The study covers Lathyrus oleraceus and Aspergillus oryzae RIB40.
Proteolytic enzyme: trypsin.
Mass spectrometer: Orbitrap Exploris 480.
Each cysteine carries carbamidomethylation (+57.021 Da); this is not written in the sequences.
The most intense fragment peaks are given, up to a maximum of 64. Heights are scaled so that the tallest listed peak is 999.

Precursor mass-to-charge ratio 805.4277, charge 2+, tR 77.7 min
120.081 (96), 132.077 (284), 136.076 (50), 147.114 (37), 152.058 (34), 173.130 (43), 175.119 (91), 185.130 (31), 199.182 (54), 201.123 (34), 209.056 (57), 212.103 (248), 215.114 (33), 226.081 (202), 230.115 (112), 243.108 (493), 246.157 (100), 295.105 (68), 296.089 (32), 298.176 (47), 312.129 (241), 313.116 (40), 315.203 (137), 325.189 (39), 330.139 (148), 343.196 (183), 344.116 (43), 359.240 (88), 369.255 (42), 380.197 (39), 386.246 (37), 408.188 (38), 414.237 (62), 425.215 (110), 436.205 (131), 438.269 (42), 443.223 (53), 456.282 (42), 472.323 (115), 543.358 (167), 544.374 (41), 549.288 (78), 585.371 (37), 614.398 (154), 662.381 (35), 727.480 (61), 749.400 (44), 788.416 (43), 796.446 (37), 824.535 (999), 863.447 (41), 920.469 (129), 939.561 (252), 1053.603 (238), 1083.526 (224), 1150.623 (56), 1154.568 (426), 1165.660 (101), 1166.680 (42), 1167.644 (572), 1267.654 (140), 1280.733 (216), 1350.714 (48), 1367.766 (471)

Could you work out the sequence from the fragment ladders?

Precursor at m/z 805.4277 and 2+, hence neutral mass 1608.841 Da.

y series, reading in from the C-terminus, initial value water plus a proton (19.018):
y1 175.119: +156.101 = R
y2 246.157: +71.038 = A
y3 359.240: +113.083 = L/I
y4 472.323: +113.083 = L/I
y5 543.358: +71.035 = A
y6 614.398: +71.040 = A
y7 727.480: +113.082 = L/I
y8 824.535: +97.055 = P
y9 939.561: +115.026 = D
y10 1053.603: +114.042 = N
y11 1167.644: +114.041 = N
y12 1280.733: +113.089 = L/I
y13 1367.766: +87.033 = S
Remainder from the last y ion to MH+: 242.08 = a gap that may be N + Q (this step gives no order)

b series, N-terminal end first, starting from the mass of a proton (1.007):
b2 243.108: +242.101 = a gap that may be N + Q (this step gives no order)
b3 330.139: +87.031 = S
b4 443.223: +113.084 = L/I

Putting the steps together: (242.101 Da)SLNNDPLAALLAR. This is not a full sequence. L = Leu or Ile.

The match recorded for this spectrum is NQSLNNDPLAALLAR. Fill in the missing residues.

NQ accounts for the 242.101 gap (calc. 242.102).
Its calculated mass is 1608.858 Da, and the precursor gives 1608.841.

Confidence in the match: very likely, 90%
What each peak is: 175.12 y1 +R, 246.16 y2 +A, 359.24 y3 +L, 472.32 y4 +L, 543.36 y5 +A, 614.40 y6 +A, 727.48 y7 +L, 824.54 y8 +P, 939.56 y9 +D, 1053.60 y10 +N, 1167.64 y11 +N, 1280.73 y12 +L, 1367.77 y13 +S, 243.11 b2 +NQ, 330.14 b3 +S, 443.22 b4 +L, 1150.62 y11-NH3, 226.08 b2-NH3, 312.13 b3-H2O, 313.12 b3-NH3, 425.22 b4-H2O, 215.11 a2, 173.13 internal SL-CO, 185.13 internal LA, 201.12 internal SL